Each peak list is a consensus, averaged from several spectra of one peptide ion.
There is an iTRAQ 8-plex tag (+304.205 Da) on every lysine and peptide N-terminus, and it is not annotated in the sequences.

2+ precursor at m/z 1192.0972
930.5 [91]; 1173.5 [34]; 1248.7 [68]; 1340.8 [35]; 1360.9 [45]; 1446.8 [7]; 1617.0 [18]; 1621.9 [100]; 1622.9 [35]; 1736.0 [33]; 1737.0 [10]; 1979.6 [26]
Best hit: TENNPYLGFIYTSFQER
Estimated confidence: 0.90
Explained intensity: 38% | Bond coverage: 4 of 16
Explained peaks: y7 = 930.5, b9 = 1340.8, y11 = 1360.9, b11 = 1617.0

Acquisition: Source species: Arabidopsis thaliana. Method used for fragmentation: CID. Low-resolution MS/MS; allow 0.5 m/z on fragment masses.